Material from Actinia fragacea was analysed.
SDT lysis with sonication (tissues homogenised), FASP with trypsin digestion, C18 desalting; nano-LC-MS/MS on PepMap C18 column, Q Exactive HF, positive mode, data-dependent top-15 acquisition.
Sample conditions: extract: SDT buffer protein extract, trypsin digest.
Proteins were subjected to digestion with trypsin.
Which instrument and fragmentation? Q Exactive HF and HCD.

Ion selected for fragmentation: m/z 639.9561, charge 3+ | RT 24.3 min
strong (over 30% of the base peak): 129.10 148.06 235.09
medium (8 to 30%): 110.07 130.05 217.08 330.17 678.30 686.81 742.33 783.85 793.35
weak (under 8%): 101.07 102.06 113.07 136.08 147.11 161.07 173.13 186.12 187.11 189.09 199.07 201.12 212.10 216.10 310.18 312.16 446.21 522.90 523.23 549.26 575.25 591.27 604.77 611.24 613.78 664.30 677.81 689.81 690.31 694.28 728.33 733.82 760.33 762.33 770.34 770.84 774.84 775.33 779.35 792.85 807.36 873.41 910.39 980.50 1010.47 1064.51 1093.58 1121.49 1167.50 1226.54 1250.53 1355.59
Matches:
1. GMKEENALHSEEQTVSE [0.99]
PTMs: none
Bonds covered: 12 of 16
Source protein: Lethal(2) giant larvae protein homolog 1-like isoform X1 (LOC116296285, A0A6P8I5D4)
Neutral mass: 1916.846 Da
Specificity: one end was not made by the enzyme
Residues whose order the peaks leave open: G1-E4, N6-A7
Peak identities:
- 101.07: immonium Q
- 102.06: immonium E
- 110.07: immonium H
- 130.05: y1-H2O+
- 148.06: y1+
- 161.07: a2+
- 173.13: int TV-CO
- 187.11: int VS
- 201.12: int TV
- 217.08: y2-H2O+
- 235.09: y2+
- 446.21: b4+
- 549.26: b10++
- 575.25: b5+
- 604.77: b11-H2O++
- 613.78: b11++
- 678.30: b12++
- 733.82: b13-NH3++
- 742.33: b13++
- 760.33: b7+
- 783.85: b14-H2O++
- 792.85: b14++
- 793.35: b14++ iso1
- 873.41: b8+
- 1010.47: b9+
- 1226.54: b11+
- 1355.59: b12+